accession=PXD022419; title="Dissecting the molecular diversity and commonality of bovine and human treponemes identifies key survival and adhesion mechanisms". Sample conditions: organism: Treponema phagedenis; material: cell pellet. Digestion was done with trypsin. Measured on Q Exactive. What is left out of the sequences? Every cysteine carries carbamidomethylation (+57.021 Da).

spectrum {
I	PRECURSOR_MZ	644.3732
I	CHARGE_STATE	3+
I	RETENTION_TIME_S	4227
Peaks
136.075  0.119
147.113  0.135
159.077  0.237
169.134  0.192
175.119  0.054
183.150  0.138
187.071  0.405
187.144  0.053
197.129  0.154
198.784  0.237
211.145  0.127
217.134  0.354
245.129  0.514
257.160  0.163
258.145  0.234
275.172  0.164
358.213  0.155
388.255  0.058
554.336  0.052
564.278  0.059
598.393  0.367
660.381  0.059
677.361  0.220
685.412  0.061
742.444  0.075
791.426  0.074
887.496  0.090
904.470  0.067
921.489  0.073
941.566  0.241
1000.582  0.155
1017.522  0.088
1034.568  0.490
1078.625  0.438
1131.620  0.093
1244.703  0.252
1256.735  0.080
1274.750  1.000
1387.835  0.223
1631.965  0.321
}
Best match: DALPFLPVHTELPIIQK - almost certain
Mods: none
Molecular formula: C92H147N21O24
Mass error: +2.6 ppm
Share of listed intensity explained: 75%
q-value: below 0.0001
From protein: Uncharacterized protein (FUT82_15465, A0A0B7GZZ0)
Residues: 376-392
Precursor neutral mass: 1930.098 Da
Order not fixed by the main ion series: D1-A2, P4-F5, P7-V8, T10-L12, P13-I14
What each peak is: 1274.75: y11; 245.13: internal PF; 1078.63: y9; 187.07: b2; 598.39: y5; 217.13: internal PF-CO; 1631.97: y14; 941.57: y8; 159.08: a2; 258.15: y2-NH3; 1387.84: y12; 677.36: internal PVHTEL; 169.13: internal PV-CO; 275.17: y2; 257.16: y2-H2O; 358.21: internal LPF; 197.13: internal PV; 183.15: internal LP-CO; 147.11: y1; 211.15: internal LP; 1256.74: y11-H2O; 685.41: y12-H2O++; 564.28: internal PVHTE; 388.26: y3; 554.34: internal PFLPV